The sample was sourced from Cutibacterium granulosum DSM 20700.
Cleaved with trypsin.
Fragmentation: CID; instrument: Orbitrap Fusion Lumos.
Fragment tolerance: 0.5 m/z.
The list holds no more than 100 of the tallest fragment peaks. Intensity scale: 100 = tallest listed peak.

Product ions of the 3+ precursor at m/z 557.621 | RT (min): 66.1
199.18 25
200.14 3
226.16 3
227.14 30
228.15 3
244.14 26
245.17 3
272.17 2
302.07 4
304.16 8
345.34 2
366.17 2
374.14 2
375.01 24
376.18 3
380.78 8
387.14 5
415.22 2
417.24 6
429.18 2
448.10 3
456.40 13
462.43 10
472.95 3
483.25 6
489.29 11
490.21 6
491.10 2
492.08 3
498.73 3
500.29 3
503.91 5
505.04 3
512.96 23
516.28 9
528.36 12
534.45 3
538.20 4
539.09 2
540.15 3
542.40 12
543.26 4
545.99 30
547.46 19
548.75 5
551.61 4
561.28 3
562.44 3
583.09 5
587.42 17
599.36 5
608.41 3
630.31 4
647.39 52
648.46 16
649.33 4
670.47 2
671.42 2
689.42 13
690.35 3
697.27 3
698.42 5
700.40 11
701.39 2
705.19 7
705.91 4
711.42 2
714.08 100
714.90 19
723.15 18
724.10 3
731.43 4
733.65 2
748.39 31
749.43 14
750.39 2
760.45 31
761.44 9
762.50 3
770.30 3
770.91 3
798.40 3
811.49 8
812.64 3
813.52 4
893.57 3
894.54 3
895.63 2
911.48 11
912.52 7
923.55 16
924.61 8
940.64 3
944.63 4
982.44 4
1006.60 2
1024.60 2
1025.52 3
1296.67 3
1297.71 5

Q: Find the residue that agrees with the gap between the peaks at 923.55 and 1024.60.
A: The gap is 101.05, which matches threonine (T), residue mass 101.05.

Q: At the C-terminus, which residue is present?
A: K, lysine.

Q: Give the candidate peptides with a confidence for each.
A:
1. IISDIFAYTSANMPK (99%)

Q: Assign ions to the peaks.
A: y13-H2O++ or b13++ = 714.08, y6+ = 647.39, b7+ = 760.45, y7+ = 748.39, b2+ or y2-NH3+ = 227.14, y2+ = 244.14, a2+ = 199.18, y7++ = 375.01, b9++ = 512.96, b10-H2O++ = 547.46, y13++ = 723.15, b8+ = 923.55, y6+ isotope = 648.46, y7+ isotope = 749.43, b6+ = 689.42, y8++ = 456.40, b5+ = 542.40, y4+ = 489.29, y8+ = 911.48, b8++ = 462.43, b7+ isotope = 761.44, b7++ = 380.78, b8+ isotope = 924.61, y8+ isotope = 912.52, y9+ = 982.44, y6-NH3+ = 630.31, b6+ isotope = 690.35, b12+ = 1296.67, y2-H2O+ = 226.16, b4+ = 429.18, b6-H2O+ = 671.42, b9-H2O+ = 1006.60, b9+ = 1024.60

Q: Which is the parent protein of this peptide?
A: methylmalonyl-CoA mutase (H641_07687, U1GFN7), residues 220 to 234.

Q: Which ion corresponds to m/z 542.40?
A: At m/z 542.40 the ion is b5+, which denotes the first 5 residues (IISDI), charge 1+.

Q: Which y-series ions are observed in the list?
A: y2, y4, y6, y7, y8, y9 and y13.